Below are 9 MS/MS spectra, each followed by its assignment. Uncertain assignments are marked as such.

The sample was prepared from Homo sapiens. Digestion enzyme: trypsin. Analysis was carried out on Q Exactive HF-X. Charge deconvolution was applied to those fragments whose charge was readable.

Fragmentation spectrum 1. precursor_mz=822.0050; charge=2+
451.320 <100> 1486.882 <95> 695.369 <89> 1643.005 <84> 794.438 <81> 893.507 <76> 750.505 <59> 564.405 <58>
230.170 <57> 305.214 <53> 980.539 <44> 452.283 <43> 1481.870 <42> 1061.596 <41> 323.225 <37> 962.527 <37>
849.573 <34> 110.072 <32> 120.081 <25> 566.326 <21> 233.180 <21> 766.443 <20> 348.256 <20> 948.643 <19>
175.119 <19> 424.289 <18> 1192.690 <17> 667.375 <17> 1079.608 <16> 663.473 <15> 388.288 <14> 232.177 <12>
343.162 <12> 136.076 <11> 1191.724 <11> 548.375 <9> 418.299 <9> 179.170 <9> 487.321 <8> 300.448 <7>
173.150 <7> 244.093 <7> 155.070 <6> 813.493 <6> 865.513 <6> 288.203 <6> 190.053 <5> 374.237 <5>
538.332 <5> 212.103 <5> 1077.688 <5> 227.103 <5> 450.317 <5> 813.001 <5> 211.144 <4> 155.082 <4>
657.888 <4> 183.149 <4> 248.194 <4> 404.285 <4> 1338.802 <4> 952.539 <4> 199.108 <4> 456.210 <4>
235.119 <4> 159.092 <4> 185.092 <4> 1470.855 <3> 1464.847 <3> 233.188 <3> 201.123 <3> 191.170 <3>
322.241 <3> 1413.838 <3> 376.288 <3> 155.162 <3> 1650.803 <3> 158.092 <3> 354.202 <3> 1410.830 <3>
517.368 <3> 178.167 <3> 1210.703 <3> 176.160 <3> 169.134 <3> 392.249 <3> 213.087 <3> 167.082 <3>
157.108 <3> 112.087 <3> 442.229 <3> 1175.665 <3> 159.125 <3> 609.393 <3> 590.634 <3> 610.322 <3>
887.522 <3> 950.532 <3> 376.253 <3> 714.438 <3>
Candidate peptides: {"[+304.2071]-FNEVVSVLK[+304.2071]": 0.99}
Theoretical neutral mass: 1641.9951 Da | Protein match: Unconventional myosin-VI (MYO6, Q9UM54) | Order taken from the database: none
Marked peaks: 451.32 [y1] | 564.41 [y2] | 663.47 [y3] | 750.51 [y4] | 849.57 [y5] | 948.64 [y6] | 1077.69 [y7] | 1191.72 [y8] | 452.28 [b1] | 566.33 [b2] | 695.37 [b3] | 794.44 [b4] | 893.51 [b5] | 980.54 [b6] | 1079.61 [b7] | 1192.69 [b8] | 962.53 [b6-H2O] | 1061.60 [b7-H2O] | 1175.67 [b8-NH3] | 424.29 [a1] | 538.33 [a2] | 667.38 [a3] | 766.44 [a4] | 865.51 [a5] | 952.54 [a6] | 813.00 [parent-H2O 2+] | 813.49 [parent-NH3 2+] | 1643.01 [parent] | 244.09 [internal NE] | 343.16 [internal NEV] | 442.23 [internal NEVV] | 120.08 [imm F] | 305.21 [whole tag]

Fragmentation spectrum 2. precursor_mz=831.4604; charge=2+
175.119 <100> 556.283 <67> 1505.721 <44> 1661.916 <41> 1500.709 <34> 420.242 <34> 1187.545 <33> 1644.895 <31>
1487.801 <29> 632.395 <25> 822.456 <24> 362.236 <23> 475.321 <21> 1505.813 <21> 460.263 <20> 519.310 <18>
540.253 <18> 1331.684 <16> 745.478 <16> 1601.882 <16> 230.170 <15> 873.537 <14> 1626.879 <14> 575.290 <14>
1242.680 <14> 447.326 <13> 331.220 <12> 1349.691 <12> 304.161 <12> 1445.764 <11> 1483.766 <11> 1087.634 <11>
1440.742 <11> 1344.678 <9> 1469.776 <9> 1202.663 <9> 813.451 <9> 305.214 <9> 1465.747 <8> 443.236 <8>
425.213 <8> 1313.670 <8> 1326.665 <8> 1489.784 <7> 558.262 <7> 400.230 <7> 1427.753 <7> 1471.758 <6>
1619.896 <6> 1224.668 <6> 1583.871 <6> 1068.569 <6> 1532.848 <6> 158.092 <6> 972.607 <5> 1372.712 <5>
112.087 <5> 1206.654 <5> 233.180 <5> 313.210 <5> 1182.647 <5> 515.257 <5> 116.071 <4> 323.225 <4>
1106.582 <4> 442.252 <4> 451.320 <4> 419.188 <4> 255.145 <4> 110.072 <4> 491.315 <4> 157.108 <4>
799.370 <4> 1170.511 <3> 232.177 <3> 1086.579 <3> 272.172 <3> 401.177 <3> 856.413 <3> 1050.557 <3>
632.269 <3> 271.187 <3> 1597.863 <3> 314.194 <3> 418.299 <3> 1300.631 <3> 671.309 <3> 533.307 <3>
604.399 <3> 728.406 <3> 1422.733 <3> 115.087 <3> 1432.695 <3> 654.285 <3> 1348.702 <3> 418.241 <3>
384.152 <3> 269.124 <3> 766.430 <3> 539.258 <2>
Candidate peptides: {"[+304.2071]-DVLLQVDDERR": 0.99}
Theoretical neutral mass: 1660.9069 Da | Protein match: Myosin-9 (MYH9, P35579) | Order taken from the database: none
Marked peaks: 175.12 [y1] | 331.22 [y2] | 460.26 [y3] | 575.29 [y4] | 1242.68 [y10] | 420.24 [b1] | 519.31 [b2] | 632.40 [b3] | 745.48 [b4] | 873.54 [b5] | 972.61 [b6] | 1087.63 [b7] | 1202.66 [b8] | 1487.80 [b10] | 157.11 [y1-H2O] | 158.09 [y1-NH3] | 313.21 [y2-H2O] | 314.19 [y2-NH3] | 442.25 [y3-H2O] | 443.24 [y3-NH3] | 558.26 [y4-NH3] | 1224.67 [y10-H2O] | 491.32 [a2] | 604.40 [a3] | 822.46 [parent-H2O 2+] | 1661.92 [parent] | 401.18 [internal DER] | 112.09 [imm R-NH3] | 305.21 [whole tag]

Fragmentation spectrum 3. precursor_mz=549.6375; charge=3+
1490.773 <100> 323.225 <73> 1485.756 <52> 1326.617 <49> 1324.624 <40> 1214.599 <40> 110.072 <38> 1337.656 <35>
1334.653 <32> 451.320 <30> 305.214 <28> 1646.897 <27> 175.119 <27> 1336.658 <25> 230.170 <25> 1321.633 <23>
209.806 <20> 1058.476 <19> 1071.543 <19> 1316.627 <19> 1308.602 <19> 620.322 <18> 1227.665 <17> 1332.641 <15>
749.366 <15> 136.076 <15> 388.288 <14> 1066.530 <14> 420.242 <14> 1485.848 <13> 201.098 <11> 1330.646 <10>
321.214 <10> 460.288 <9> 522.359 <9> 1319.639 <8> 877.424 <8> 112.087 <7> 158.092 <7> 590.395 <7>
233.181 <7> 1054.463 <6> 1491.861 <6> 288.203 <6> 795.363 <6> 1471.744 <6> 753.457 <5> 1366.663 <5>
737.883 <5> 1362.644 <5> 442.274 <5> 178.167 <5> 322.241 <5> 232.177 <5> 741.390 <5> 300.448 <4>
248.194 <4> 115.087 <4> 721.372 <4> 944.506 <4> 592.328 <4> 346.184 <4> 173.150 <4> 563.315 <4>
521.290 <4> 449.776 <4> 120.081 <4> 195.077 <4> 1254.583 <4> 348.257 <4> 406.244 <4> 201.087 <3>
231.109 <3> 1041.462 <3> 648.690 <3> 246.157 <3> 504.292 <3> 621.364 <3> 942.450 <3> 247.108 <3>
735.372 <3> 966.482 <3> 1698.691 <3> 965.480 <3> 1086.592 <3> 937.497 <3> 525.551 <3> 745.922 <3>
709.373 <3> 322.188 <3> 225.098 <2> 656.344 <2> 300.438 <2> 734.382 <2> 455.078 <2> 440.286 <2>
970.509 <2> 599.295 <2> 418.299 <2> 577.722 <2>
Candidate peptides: {"[+304.2071]-DEAEQYRK[+304.2071]": 0.90}
Theoretical neutral mass: 1645.8921 Da | Protein match: Splicing factor 3B subunit 1 (SF3B1, O75533) | Order taken from the database: E2-A3, Y6-R7
Marked peaks: 451.32 [y1] | 449.78 [y4 2+] | 1227.67 [y7] | 420.24 [b1] | 620.32 [b3] | 749.37 [b4] | 877.42 [b5] | 590.40 [y2-NH3] | 753.46 [y3-NH3] | 521.29 [a2] | 592.33 [a3] | 721.37 [a4] | 1646.90 [parent] | 112.09 [imm R-NH3] | 136.08 [imm Y] | 305.21 [whole tag]

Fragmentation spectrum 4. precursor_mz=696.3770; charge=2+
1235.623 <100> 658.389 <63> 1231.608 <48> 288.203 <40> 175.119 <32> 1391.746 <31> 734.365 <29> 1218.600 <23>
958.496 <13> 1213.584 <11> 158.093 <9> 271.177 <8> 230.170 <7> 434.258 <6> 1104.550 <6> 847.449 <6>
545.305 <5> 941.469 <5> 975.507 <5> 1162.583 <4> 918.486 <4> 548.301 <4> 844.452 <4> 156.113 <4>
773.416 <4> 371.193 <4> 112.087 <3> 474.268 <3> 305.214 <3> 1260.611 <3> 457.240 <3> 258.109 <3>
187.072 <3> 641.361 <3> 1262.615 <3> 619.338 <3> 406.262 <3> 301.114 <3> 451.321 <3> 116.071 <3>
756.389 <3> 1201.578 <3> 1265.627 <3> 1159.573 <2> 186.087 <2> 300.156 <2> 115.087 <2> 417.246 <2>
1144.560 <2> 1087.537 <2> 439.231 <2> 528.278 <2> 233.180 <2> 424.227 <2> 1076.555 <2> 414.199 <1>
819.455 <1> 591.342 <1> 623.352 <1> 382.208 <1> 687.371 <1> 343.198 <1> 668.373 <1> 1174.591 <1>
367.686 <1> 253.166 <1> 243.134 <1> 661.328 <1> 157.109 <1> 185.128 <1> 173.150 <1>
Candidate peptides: {"[+304.2071]-ENADLAGELR": 0.99}
Theoretical neutral mass: 1390.7377 Da | Protein match: Myosin-11 (MYH11, P35749) | Order taken from the database: none
Marked peaks: 175.12 [y1] | 288.20 [y2] | 417.25 [y3] | 474.27 [y4] | 545.31 [y5] | 658.39 [y6] | 773.42 [y7] | 844.45 [y8] | 958.50 [y9] | 434.26 [b1] | 548.30 [b2] | 619.34 [b3] | 734.37 [b4] | 847.45 [b5] | 918.49 [b6] | 975.51 [b7] | 1104.55 [b8] | 157.11 [y1-H2O] | 158.09 [y1-NH3] | 271.18 [y2-NH3] | 457.24 [y4-NH3] | 528.28 [y5-NH3] | 641.36 [y6-NH3] | 756.39 [y7-NH3] | 941.47 [y9-NH3] | 406.26 [a1] | 591.34 [a3] | 819.46 [a5] | 1076.56 [a8] | 687.37 [parent-H2O 2+] | 1391.75 [parent] | 185.13 [internal LA] | 186.09 [internal NA] | 187.07 [internal AD] | 243.13 [internal EL] | 258.11 [internal AGE] | 300.16 [internal ADL] | 301.11 [internal NAD] | 371.19 [internal ADLA] | 414.20 [internal NADL] | 112.09 [imm R-NH3] | 305.21 [whole tag]

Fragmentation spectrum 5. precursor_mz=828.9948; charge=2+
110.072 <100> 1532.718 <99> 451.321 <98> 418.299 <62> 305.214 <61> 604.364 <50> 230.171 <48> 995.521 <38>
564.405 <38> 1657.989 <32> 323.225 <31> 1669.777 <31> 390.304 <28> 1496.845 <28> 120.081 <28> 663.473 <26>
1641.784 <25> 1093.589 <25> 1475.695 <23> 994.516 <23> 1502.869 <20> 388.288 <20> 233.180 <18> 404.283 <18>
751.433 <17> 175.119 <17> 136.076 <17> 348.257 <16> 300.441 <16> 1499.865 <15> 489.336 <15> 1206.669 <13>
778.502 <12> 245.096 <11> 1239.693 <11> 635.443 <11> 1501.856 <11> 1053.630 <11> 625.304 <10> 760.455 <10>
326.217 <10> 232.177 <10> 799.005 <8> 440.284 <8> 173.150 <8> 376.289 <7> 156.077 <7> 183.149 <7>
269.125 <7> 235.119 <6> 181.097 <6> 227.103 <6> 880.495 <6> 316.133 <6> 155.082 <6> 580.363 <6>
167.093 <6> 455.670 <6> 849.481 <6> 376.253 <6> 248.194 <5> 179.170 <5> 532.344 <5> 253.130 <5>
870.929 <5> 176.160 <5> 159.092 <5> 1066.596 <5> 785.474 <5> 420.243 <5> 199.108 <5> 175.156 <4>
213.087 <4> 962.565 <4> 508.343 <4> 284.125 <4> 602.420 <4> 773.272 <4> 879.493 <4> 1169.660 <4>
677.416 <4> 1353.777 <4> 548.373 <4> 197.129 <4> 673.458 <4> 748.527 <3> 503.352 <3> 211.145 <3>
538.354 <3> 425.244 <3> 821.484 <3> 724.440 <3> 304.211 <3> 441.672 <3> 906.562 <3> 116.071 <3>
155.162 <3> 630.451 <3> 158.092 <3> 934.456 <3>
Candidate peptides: {"[+304.2071]-IADFQDVLK[+304.2071]": 0.99}
Theoretical neutral mass: 1655.9744 Da | Protein match: TBC1 domain family member 13 (TBC1D13, Q9NVG8) | Order taken from the database: none
Marked peaks: 451.32 [y1] | 564.41 [y2] | 663.47 [y3] | 778.50 [y4] | 906.56 [y5] | 1053.63 [y6] | 1239.69 [y8] | 418.30 [b1] | 489.34 [b2] | 604.36 [b3] | 751.43 [b4] | 879.49 [b5] | 994.52 [b6] | 1093.59 [b7] | 1206.67 [b8] | 390.30 [a1] | 120.08 [imm F] | 305.21 [whole tag]

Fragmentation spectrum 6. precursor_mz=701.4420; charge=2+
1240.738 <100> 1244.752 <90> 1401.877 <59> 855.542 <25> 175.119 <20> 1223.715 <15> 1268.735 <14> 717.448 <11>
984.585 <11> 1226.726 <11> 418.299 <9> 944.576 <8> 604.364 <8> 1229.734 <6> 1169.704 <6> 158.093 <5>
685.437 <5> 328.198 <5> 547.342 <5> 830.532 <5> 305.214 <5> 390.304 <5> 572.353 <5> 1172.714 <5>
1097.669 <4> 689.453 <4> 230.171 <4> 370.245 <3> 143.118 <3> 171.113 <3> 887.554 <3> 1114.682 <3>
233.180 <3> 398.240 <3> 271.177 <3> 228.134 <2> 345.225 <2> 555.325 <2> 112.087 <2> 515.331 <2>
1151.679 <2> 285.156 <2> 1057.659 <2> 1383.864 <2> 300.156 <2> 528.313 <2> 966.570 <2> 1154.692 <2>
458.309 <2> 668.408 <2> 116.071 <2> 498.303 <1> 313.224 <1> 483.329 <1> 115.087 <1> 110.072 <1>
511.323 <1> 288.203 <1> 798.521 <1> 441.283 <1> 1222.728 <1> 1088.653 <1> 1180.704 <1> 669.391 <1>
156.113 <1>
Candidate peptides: {"[+304.2071]-LEGILGGLGLR": 0.99}
Theoretical neutral mass: 1400.8676 Da | Protein match: Haloacid dehalogenase-like hydrolase domain-containing protein 3 (HDHD3, Q9BSH5) | Order taken from the database: none
Marked peaks: 175.12 [y1] | 288.20 [y2] | 345.23 [y3] | 458.31 [y4] | 515.33 [y5] | 572.35 [y6] | 685.44 [y7] | 798.52 [y8] | 855.54 [y9] | 984.59 [y10] | 418.30 [b1] | 547.34 [b2] | 604.36 [b3] | 717.45 [b4] | 830.53 [b5] | 887.55 [b6] | 944.58 [b7] | 1057.66 [b8] | 1114.68 [b9] | 158.09 [y1-NH3] | 271.18 [y2-NH3] | 328.20 [y3-NH3] | 441.28 [y4-NH3] | 498.30 [y5-NH3] | 555.33 [y6-NH3] | 668.41 [y7-NH3] | 966.57 [y10-H2O] | 390.30 [a1] | 689.45 [a4] | 1401.88 [parent] | 228.13 [internal LGG] | 285.16 [internal GGLG] | 300.16 [internal EGI] | 112.09 [imm R-NH3] | 305.21 [whole tag]

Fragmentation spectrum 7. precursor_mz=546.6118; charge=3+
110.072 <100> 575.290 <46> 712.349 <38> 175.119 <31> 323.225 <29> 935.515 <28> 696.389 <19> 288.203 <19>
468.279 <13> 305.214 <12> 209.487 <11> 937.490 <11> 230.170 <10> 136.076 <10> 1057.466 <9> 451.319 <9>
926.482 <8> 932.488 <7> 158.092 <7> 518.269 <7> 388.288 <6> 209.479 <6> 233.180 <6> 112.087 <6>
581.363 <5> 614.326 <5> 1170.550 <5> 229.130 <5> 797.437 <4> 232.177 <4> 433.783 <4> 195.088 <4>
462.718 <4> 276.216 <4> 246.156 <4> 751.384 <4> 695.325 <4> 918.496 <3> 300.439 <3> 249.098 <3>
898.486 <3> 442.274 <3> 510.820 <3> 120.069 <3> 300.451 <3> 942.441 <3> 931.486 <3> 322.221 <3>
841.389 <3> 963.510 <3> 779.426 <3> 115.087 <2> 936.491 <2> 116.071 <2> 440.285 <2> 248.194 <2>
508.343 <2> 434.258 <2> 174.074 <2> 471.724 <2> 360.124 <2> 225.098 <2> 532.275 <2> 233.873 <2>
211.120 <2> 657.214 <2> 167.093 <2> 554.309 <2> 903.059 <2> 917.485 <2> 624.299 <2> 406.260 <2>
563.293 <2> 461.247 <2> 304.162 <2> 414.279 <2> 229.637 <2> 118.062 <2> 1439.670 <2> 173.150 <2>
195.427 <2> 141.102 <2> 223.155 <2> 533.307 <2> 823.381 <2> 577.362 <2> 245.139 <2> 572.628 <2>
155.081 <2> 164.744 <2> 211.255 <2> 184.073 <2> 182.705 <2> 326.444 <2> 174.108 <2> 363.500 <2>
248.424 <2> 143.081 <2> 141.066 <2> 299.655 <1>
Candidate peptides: {"[+304.2071]-YIDTEHGGSQAR": 0.99}
Theoretical neutral mass: 1636.8130 Da | Protein match: Protein transport protein Sec23A (SEC23A, Q15436) | Order taken from the database: S9-Q10
Marked peaks: 175.12 [y1] | 246.16 [y2] | 461.25 [y4] | 518.27 [y5] | 575.29 [y6] | 712.35 [y7] | 841.39 [y8] | 942.44 [y9] | 471.72 [y9 2+] | 1057.47 [y10] | 1170.55 [y11] | 468.28 [b1] | 581.36 [b2] | 696.39 [b3] | 797.44 [b4] | 926.48 [b5] | 532.28 [b6 2+] | 158.09 [y1-NH3] | 229.13 [y2-NH3] | 695.33 [y7-NH3] | 823.38 [y8-H2O] | 462.72 [y9-H2O 2+] | 779.43 [b4-H2O] | 440.29 [a1] | 898.49 [a5] | 167.09 [internal HG-CO] | 195.09 [internal HG] | 110.07 [imm H] | 112.09 [imm R-NH3] | 136.08 [imm Y] | 305.21 [whole tag]

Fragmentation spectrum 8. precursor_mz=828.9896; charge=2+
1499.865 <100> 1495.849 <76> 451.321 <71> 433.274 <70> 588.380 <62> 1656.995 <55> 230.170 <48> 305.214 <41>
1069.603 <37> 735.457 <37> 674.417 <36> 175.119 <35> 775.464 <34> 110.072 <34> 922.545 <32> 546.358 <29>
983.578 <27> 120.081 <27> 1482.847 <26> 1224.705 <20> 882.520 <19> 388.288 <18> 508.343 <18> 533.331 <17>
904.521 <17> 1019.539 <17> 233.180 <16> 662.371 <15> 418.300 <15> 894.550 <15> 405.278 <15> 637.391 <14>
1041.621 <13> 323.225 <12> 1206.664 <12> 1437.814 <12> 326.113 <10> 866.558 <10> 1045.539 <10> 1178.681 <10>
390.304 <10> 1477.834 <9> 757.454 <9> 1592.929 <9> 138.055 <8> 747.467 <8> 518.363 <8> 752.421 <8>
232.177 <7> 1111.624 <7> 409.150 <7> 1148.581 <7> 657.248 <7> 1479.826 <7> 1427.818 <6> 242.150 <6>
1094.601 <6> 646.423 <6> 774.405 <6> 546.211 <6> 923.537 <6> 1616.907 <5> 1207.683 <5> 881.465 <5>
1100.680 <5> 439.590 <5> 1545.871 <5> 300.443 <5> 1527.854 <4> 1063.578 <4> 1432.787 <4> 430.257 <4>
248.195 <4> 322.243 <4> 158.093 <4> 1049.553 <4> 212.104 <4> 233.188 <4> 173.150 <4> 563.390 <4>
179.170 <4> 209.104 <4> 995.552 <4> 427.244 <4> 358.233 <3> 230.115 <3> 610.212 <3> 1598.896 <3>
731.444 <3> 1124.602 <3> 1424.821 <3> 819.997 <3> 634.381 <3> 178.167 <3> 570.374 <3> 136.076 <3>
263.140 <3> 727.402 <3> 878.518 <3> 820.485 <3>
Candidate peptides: {"[+304.2071]-QLQTFFHK[+304.2071]": 0.50, "[+304.2071]-QIQTFFHK[+304.2071]": 0.50}
Marked peaks (top candidate): 451.32 [y1] | 588.38 [y2] | 882.52 [y4] | 1111.62 [y6] | 1224.71 [y7] | 433.27 [b1] | 546.36 [b2] | 674.42 [b3] | 775.46 [b4] | 1069.60 [b6] | 1206.66 [b7] | 570.37 [y2-H2O] | 1094.60 [y6-NH3] | 1207.68 [y7-NH3] | 757.45 [b4-H2O] | 904.52 [b5-H2O] | 405.28 [a1] | 518.36 [a2] | 646.42 [a3] | 747.47 [a4] | 820.49 [parent-NH3 2+] | 212.10 [internal QT-H2O] | 230.12 [internal QT] | 242.15 [internal LQ] | 110.07 [imm H] | 120.08 [imm F] | 305.21 [whole tag]

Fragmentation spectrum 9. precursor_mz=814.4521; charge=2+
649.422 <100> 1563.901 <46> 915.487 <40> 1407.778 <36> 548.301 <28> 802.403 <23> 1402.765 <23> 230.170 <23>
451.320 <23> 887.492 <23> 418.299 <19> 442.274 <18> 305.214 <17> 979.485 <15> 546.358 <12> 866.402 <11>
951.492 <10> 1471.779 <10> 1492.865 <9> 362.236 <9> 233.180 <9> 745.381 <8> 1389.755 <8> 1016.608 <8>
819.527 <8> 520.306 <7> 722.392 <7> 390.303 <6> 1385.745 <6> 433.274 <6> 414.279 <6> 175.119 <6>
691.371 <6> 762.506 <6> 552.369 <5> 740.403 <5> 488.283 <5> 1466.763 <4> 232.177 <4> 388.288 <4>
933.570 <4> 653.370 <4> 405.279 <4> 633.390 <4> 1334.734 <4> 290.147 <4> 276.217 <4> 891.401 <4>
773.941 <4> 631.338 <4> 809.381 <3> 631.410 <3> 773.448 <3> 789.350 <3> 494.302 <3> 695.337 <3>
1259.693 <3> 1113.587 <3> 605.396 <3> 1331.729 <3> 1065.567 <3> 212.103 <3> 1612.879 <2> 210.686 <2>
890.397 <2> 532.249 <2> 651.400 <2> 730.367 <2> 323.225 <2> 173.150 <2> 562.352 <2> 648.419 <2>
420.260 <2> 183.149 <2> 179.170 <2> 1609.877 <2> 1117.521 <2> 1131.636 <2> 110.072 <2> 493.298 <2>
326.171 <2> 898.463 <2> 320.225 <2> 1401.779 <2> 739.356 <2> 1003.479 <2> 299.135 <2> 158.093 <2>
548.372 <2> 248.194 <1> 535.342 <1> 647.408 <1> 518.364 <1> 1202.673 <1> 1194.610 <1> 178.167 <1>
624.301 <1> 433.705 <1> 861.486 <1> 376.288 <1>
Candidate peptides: {"[+304.2071]-GADM[+15.9949]NGLPTK[+304.2071]": 0.99}
Theoretical neutral mass: 1626.8896 Da | Protein match: UPF0729 protein C18orf32 (C18orf32, Q8TCD1) | Order taken from the database: none
Marked peaks: 451.32 [y1] | 552.37 [y2] | 649.42 [y3] | 762.51 [y4] | 819.53 [y5] | 933.57 [y6] | 362.24 [b1] | 433.27 [b2] | 548.30 [b3] | 695.34 [b4] | 809.38 [b5] | 866.40 [b6] | 979.49 [b7] | 535.34 [y2-NH3] | 631.41 [y3-H2O] | 1016.61 [y7-CH4SO] | 1131.64 [y8-CH4SO] | 1202.67 [y9-CH4SO] | 631.34 [b4-CH4SO] | 745.38 [b5-CH4SO] | 802.40 [b6-CH4SO] | 915.49 [b7-CH4SO] | 1113.59 [b9-CH4SO] | 405.28 [a2] | 520.31 [a3] | 951.49 [a7] | 305.21 [whole tag]